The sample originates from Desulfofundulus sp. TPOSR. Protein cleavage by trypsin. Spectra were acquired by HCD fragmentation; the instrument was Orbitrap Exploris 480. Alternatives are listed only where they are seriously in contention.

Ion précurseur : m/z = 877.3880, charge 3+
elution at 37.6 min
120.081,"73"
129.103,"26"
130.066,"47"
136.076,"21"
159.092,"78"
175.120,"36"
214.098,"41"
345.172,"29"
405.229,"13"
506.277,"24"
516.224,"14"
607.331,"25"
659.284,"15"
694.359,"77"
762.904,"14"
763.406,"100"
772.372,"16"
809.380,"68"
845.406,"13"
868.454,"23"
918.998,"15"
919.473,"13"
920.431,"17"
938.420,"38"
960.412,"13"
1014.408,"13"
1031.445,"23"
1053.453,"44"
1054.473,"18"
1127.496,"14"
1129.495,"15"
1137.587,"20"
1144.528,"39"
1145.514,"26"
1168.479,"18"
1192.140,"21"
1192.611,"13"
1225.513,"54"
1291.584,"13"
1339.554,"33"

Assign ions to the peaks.
mz,ion
175.120,y1 +R
405.229,y3 +MV
506.277,y4 +T
607.331,y5 +T
694.359,y6 +S
809.380,y7 +D
938.420,y8 +E
1053.453,y9 +D
1168.479,y10 +D
1225.513,y11 +G
1339.554,y12 +N
1129.495,y20(2+)
960.412,b7
1031.445,b8 +A
516.224,b8(2+)
1144.528,b9 +L
1291.584,b10 +F
920.431,y8-18
345.172,a2
120.081,immonium F
136.076,immonium Y
159.092,immonium W

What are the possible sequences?
1. WWDATHYALFNGDDEDSTTMVR: high